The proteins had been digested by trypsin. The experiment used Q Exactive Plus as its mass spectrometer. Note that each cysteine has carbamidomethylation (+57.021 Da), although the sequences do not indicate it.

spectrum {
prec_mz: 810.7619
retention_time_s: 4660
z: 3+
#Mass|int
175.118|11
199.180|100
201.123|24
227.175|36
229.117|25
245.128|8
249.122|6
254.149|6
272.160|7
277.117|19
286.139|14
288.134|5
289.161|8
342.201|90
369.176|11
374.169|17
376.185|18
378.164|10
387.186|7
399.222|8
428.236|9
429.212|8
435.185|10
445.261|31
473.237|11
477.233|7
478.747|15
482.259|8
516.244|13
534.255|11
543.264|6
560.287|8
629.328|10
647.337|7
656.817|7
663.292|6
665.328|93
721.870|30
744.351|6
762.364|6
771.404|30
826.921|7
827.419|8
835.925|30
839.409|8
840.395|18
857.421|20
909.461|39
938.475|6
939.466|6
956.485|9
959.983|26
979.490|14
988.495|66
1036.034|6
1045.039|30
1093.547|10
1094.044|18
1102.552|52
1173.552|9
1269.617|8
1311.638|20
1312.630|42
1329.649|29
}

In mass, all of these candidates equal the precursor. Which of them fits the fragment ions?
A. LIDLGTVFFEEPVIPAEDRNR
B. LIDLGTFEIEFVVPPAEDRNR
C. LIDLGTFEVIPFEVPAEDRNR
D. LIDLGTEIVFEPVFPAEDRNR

LIDLGTFEVIPFEVPAEDRNR, labeled C.

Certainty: 0.99
Identified fragments: 175.118 [y1] | 199.180 [a2] | 201.123 [int. ID-28] | 227.175 [b2] | 229.117 [int. ID] | 245.128 [int. PF] | 249.122 [int. TF] | 254.149 [int. LGT-18] | 272.160 [int. LGT] | 277.117 [int. FE] | 286.139 [int. DLG] | 289.161 [y2] | 342.201 [b3] | 374.169 [int. PFE] | 376.185 [int. FEV] | 378.164 [int. TFE] | 387.186 [int. DLGT] | 399.222 [int. IDLG] | 428.236 [y3-17] | 429.212 [y7^2] | 435.185 [int. GTFE] | 445.261 [y3] | 473.237 [int. PFEV] | 477.233 [int. TFEV] | 478.747 [y8^2] | 543.264 [y9^2] | 560.287 [y4] | 656.817 [y11-17^2] | 665.328 [y11^2] | 721.870 [y12^2] | 771.404 [y13^2] | 826.921 [y14-18^2] | 827.419 [y14-17^2] | 835.925 [y14^2] | 839.409 [y7-18] | 840.395 [y7-17] | 857.421 [y7] | 909.461 [y15^2] | 938.475 [y8-18] | 939.466 [y8-17] | 956.485 [y8] | 959.983 [y16^2] | 979.490 [y17-18^2] | 988.495 [y17^2] | 1036.034 [y18-18^2] | 1045.039 [y18^2] | 1093.547 [y19-18^2] | 1094.044 [y19-17^2] | 1102.552 [y19^2] | 1311.638 [y11-18] | 1312.630 [y11-17] | 1329.649 [y11]